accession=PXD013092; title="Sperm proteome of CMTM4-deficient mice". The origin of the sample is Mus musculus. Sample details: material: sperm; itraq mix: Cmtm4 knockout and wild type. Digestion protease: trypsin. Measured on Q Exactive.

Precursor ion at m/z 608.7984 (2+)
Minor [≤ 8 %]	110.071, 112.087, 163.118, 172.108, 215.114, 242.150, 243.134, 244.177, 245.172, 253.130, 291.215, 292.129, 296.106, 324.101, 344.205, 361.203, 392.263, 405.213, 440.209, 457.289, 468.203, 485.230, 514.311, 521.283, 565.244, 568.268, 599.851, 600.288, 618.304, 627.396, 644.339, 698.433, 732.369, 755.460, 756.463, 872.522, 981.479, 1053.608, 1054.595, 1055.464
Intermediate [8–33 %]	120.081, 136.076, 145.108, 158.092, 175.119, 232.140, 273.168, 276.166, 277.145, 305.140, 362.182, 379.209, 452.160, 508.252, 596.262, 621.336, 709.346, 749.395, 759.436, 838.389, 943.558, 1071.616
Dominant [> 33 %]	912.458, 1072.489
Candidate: [iTRAQ4plex]-C[Carbamidomethyl]YQLEFGR (99%)
PTMs: an iTRAQ 4-plex tag on the N-terminus and carbamidomethylation on C1; Elemental formula: C51[13C]3H81N14[15N]O15S; Calculated monoisotopic mass: 1215.5828 Da; Precursor mass error: -0.5 ppm; Share of listed intensity explained: 52%; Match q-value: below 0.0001; Protein: Annexin A7 (Anxa7, Q07076); Taxon: Mus musculus; Precursor neutral mass: 1215.582 Da
Fragment annotation: 112.087 immonium R-NH3, 120.081 immonium F, 136.076 immonium Y, 145.108 whole tag, 158.092 y1-NH3, 175.119 y1, 215.114 y2-NH3, 232.140 y2, 242.150 int. QL, 243.134 int. LE, 277.145 a1, 292.129 int. YQ, 305.140 b1, 362.182 y3-NH3, 379.209 y3, 405.213 int. YQL, 440.209 a2, 468.203 b2, 508.252 y4, 568.268 a3, 596.262 b3, 600.288 prec-NH3++, 621.336 y5, 709.346 b4, 732.369 y6-NH3, 749.395 y6, 838.389 b5, 912.458 y7